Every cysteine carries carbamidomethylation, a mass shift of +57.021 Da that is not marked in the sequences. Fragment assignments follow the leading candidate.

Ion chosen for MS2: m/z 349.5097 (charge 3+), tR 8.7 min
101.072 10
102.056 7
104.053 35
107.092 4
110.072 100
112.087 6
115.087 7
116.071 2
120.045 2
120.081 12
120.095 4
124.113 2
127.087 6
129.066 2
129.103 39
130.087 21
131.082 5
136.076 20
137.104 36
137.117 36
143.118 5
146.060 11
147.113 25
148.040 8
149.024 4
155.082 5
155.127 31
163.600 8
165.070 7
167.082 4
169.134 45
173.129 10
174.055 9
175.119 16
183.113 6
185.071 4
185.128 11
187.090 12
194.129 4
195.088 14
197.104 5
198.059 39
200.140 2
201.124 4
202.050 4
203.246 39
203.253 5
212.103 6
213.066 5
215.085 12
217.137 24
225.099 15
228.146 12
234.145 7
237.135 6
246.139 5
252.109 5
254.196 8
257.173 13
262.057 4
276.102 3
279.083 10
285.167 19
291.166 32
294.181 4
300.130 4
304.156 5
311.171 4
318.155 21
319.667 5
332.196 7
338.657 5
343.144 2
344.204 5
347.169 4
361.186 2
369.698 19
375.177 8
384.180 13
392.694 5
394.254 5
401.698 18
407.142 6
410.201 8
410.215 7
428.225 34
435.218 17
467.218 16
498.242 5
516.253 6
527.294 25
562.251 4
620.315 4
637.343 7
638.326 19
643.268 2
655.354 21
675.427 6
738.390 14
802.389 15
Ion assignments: {"147.113": "y_1", "234.145": "y_2", "291.166": "y_3", "428.225": "y_4", "527.294": "y_5", "655.354": "y_6", "802.389": "y_7", "401.698": "y_7++", "467.218": "y_8++", "129.103": "y_1-H2O", "130.087": "y_1-NH3", "410.215": "y_4-H2O", "637.343": "y_6-H2O", "638.326": "y_6-NH3", "319.667": "y_6-NH3++", "738.390": "y_7-CH4SO", "369.698": "y_7-CH4SO++", "392.694": "y_7-H2O++", "435.218": "y_8-CH4SO++", "217.137": "a_2", "407.142": "internal-MM[Oxidation]Q", "101.072": "imm Q", "104.053": "imm M", "110.072": "imm H"}
Likeliest peptide: IMM[Oxidation]QVHGSK
Estimated confidence: confident, 99%
Bonds covered: 8 of 8
Order not shown by the fragments: none

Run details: organism=Homo sapiens. Sample details: strain: HEK293; material: cells; method: SILAC labelling; fraction: 06. Proteins were cut into peptides with trypsin. Dissociation method: HCD.